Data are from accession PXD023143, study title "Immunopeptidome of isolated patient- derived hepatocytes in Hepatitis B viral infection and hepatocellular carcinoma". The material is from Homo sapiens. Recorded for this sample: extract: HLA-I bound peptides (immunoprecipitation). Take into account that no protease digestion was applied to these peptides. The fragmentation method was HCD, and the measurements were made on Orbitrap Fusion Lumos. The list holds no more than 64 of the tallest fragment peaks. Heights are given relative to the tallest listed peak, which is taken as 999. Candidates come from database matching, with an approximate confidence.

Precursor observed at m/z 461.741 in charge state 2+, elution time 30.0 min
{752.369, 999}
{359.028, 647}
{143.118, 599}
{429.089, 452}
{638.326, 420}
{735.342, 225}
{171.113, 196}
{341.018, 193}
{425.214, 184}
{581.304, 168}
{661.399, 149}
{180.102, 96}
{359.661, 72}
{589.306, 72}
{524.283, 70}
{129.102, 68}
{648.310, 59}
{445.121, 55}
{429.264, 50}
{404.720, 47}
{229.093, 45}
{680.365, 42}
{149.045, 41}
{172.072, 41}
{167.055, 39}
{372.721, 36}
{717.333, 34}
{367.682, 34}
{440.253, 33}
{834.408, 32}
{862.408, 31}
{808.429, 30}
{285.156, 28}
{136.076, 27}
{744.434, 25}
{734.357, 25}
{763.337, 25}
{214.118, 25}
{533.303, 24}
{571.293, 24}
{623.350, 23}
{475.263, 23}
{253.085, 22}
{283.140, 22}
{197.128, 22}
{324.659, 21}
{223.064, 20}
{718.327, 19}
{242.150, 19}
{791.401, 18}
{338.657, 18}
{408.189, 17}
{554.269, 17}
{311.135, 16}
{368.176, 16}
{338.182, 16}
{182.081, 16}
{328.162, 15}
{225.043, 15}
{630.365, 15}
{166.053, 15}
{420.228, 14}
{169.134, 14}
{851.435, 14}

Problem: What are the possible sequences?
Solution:
- AVNGGVSRY (99%)

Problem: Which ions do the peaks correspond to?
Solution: 136.076 imm(Y), 143.118 a2, 171.113 b2, 172.072 int NG, 182.081 y1, 214.118 int VN, 229.093 int NGG, 285.156 b3, 328.162 int VNGG, 338.182 y2, 367.682 y7-H2O++, 368.176 y7-NH3++, 408.189 y3-NH3, 425.214 y3, 524.283 y4, 581.304 y5, 638.326 y6, 734.357 y7-H2O, 735.342 y7-NH3, 752.369 y7, 834.408 y8-NH3, 851.435 y8

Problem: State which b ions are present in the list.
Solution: b2 and b3.

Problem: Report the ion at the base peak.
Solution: That's y7 at m/z 752.369, in other words the last 7 residues (NGGVSRY), charge 1+.

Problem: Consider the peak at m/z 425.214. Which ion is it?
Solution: m/z 425.214 is assigned as y3, that is, the last 3 residues (SRY), charge 1+.

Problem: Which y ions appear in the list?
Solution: y1, y2, y3, y4, y5, y6, y7 and y8.